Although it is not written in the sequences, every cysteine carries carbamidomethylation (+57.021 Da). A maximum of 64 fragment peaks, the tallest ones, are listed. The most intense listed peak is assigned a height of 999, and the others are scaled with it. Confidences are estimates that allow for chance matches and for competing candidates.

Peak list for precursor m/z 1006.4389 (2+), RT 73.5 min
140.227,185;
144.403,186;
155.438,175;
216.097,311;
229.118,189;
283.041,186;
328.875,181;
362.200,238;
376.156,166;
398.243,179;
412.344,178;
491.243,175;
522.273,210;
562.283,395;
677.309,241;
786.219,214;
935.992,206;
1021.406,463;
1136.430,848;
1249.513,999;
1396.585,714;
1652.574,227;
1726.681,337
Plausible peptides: {"ATIDSQFLDDNDDAESQK": "99%"}
Chemical formula: C82H126N22O37 | Precursor error: -1.1 ppm | Matched intensity: 68% | Backbone bonds with an ion: 9 of 17 | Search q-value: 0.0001 | Protein match: Solute carrier family 38 member 4 (SLC38A4, A0A671VMG4) | Position in protein: 38-55 | Order not shown by the fragments: A1-I3, D4-Q6, D10-D12, S16-K18
Labelled peaks: [(1249.513, "y11"), (1136.430, "y10"), (1396.585, "y12"), (1021.406, "y9"), (562.283, "y5"), (1726.681, "y15"), (216.097, "int(SQ)"), (677.309, "y6"), (362.200, "y3"), (229.118, "int(ID)"), (491.243, "y4")]

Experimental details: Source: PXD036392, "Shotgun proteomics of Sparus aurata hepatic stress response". Sample origin: Sparus aurata. The sample: material: liver; trial: overcrowding; time: 54 days. Digest: trypsin. The data come from Q Exactive.